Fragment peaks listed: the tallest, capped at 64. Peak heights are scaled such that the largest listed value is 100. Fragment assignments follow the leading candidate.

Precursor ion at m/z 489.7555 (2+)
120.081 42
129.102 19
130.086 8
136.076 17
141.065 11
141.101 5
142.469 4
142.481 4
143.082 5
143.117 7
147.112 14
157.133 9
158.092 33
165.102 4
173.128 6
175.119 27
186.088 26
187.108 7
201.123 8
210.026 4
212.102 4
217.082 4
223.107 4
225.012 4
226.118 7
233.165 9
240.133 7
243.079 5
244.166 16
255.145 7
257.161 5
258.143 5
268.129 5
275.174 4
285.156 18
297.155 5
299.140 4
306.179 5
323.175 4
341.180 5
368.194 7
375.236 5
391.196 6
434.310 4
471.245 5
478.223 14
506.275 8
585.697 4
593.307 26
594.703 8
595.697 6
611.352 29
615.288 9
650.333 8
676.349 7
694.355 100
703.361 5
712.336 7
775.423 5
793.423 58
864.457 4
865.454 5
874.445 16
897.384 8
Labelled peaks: y1 +R (175.119), y3 +SI (375.236), y4 +M (506.275), y5 +S (593.307), y5 2+ (297.155), y6 +T (694.355), y7 +V (793.423), y8 +A (864.457), b2 +NA (186.088), b3 +V (285.156), y6-H2O (676.349), b3-NH3 (268.129), b4-H2O (368.194), a2 (158.092), a3 (257.161), internal-VT-CO (173.128), internal-VT (201.123), y8 isotope (865.454)
ID: NAVTSMSIR (99%)
Mods: none; Chemical formula: C39H71N13O14S; Precursor mass error: +0.0 ppm; Share of listed intensity explained: 48%; Cleavages seen: 7 of 8; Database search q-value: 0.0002; Source protein: Hyccin (HYCC1, Q9BYI3); Residues: 315-323; Taxon: Homo sapiens; Observed mass: 977.496 Da; Order not fixed by the main ion series: S7-I8

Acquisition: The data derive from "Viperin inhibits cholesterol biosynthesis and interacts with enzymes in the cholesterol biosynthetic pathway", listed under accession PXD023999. Sample from Homo sapiens. The study asks how the antiviral protein viperin affects cholesterol biosynthesis and which proteins it binds. FLAG-tagged viperin or empty vector was expressed in HEK293T cells, and anti-FLAG immunoprecipitates were analysed by label-free proteomics in triplicate to define the viperin interactome. Experimental condition: strain: HEK293T; material: cells; genotype: 3x-FLAG empty vector; treatment: anti-FLAG pull-down; extract: anti-FLAG immunoprecipitation. Enzyme used for proteolysis: trypsin. Instrument: Orbitrap Fusion (fragmentation by HCD).